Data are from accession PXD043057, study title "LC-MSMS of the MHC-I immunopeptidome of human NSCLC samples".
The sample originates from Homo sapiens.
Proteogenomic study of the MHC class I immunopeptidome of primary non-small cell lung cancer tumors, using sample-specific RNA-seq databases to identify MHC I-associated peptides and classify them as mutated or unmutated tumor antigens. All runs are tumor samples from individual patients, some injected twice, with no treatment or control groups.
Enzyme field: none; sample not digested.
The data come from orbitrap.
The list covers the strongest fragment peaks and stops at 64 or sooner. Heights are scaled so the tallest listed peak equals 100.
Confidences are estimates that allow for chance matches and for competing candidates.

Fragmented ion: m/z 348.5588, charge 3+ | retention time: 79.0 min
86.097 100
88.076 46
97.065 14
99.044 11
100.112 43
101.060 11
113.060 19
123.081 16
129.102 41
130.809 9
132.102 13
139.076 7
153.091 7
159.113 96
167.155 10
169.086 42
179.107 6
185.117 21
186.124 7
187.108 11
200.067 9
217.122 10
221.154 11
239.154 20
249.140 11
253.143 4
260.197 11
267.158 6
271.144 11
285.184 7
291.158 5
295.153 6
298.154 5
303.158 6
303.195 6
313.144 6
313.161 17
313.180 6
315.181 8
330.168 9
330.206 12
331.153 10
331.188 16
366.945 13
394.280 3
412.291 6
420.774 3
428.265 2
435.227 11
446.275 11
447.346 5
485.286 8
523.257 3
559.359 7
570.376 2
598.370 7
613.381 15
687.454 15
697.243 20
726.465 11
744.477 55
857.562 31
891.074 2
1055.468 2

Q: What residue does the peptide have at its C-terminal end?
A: Residue: leucine or isoleucine (L/I).

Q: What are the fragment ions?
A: 86.097 immonium L/I, 132.102 y1, 159.113 a2, 187.108 b2, 260.197 y2, 412.291 int. LGKI, 420.774 y7-NH3 2+, 428.265 y3-H2O, 446.275 y3, 485.286 int. GKIW, 559.359 y4, 687.454 y5, 744.477 y6, 857.562 y7

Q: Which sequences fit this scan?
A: SVLGKIWKL, very strong, 99%